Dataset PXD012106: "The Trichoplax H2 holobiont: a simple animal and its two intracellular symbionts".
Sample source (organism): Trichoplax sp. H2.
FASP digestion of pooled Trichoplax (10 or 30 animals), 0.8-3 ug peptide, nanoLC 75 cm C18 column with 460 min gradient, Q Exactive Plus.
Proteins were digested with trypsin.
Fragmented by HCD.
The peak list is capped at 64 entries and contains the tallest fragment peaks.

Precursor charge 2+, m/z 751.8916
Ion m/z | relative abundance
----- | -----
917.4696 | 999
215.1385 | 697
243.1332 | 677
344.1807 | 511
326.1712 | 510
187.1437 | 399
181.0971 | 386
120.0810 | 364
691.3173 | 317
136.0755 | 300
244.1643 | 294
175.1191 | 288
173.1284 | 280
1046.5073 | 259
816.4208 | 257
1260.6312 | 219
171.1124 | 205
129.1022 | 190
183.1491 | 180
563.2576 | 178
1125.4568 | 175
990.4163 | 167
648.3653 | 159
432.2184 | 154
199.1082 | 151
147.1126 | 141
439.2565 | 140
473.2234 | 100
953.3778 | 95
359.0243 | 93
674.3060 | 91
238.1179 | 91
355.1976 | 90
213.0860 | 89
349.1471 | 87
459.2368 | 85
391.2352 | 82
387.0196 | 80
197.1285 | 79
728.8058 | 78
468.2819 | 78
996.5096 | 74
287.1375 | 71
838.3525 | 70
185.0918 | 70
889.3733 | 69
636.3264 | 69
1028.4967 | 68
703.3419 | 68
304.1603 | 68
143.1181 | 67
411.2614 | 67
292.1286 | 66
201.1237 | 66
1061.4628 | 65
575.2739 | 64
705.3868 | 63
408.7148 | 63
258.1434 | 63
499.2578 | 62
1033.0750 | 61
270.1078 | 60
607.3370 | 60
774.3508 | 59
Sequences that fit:
  IETIEPGDGVTFPK - high
Mods: none
Chemical formula: C68H107N15O23
Precursor mass error: +1.5 ppm
Explained intensity: 53%
Bond coverage: 8 of 13
Protein match: peptidylprolyl isomerase (TRIADDRAFT_50462, B3S1U6)
Position in protein: 7-20
Neutral mass: 1501.769 Da
Peak labels: [(147.1126, "y1"), (244.1643, "y2"), (391.2352, "y3"), (648.3653, "y6"), (917.4696, "y9"), (459.2368, "y9²⁺"), (1046.5073, "y10"), (1260.6312, "y12"), (243.1332, "b2"), (344.1807, "b3"), (129.1022, "y1-H2O"), (1028.4967, "y10-H2O"), (326.1712, "b3-H2O"), (439.2565, "b4-H2O"), (215.1385, "a2"), (173.1284, "internal VT-CO"), (201.1237, "internal VT"), (258.1434, "internal GVT"), (270.1078, "internal PGD"), (473.2234, "internal ETIE"), (120.0810, "imm F")]